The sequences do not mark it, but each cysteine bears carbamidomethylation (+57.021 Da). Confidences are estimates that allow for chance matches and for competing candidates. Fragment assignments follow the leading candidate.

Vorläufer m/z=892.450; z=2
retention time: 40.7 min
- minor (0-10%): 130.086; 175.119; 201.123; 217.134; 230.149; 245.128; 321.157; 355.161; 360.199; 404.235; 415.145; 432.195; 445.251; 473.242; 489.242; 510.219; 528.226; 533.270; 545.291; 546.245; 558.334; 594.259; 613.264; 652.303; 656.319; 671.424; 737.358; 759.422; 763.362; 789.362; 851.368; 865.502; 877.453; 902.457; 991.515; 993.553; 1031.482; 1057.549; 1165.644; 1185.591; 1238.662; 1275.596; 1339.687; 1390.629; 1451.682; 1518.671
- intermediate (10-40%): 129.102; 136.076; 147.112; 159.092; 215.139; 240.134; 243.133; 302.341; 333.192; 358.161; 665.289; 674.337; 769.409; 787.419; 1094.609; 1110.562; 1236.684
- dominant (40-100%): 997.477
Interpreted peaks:
y1 +K: 147.112
y2 +W: 333.192
y3 +A: 404.235
y4 +E: 533.270
y6 +GF: 737.358
y8 +PY: 997.477
y9 +I: 1110.562
y10 +K: 1238.662
y11 +T: 1339.687
b2 +IE: 243.133
b3 +D: 358.161
b5 +ST: 546.245
b6 +K: 674.337
b7 +I: 787.419
b13: 1451.682
y1-H2O: 129.102
y1-NH3: 130.086
b5-H2O: 528.226
b6-H2O: 656.319
b7-H2O: 769.409
a2: 215.139
a7: 759.422
int(TK): 230.149
int(PYGFE): 594.259
int(PYGFEA): 665.289
Y immonium: 136.076
W immonium: 159.092
Best match: IEDSTKIPYGFEAWK
Reliability: 0.99
PTMs: none | Formula: C84H122N18O25 | Theoretical neutral mass: 1782.8829 Da | Intensity explained: 64% | Residues the ladder does not order: I1-E2, P8-Y9, G10-F11

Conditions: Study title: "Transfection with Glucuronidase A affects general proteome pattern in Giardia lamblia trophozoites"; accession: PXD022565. The sample analysed here came from Giardia duodenalis assemblage B. Conditions of this sample: strain: WBC6; material: trophozoites; genotype: wild type (untransfected); medium: modified TYI-S-33. The digesting enzyme was trypsin. Precursors were fragmented using HCD; instrument: Q Exactive HF.